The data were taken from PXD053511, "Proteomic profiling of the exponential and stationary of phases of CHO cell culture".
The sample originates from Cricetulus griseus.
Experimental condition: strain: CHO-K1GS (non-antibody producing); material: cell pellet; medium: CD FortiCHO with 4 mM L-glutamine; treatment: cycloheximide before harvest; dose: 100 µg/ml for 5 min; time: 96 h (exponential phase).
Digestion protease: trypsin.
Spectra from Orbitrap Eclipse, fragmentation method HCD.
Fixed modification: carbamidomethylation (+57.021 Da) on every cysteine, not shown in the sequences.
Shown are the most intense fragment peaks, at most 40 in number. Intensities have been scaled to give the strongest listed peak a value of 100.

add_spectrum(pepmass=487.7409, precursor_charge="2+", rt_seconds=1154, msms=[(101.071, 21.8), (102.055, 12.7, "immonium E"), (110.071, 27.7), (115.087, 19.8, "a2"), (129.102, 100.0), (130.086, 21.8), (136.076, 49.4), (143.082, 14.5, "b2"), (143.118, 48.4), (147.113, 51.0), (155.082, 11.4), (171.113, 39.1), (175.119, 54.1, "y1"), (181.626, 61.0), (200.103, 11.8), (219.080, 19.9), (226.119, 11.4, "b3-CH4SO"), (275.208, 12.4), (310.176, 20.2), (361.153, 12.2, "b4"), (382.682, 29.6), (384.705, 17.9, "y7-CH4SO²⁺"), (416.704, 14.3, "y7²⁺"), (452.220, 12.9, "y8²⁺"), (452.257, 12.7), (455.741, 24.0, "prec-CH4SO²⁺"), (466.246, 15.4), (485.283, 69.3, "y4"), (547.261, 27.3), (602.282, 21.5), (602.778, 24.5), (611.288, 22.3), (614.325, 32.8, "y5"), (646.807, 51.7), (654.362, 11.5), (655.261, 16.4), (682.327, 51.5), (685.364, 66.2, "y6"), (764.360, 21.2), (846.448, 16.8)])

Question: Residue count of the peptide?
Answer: Residue count: 9.

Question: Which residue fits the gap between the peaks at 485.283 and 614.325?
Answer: The gap is 129.042, which matches glutamate (E), residue mass 129.043.

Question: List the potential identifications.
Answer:
1) AAM[+15.9949]AEPNVR: almost certain

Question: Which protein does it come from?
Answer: Squalene monooxygenase (Sqle, A0A8C2LVW3), residues 238 to 246.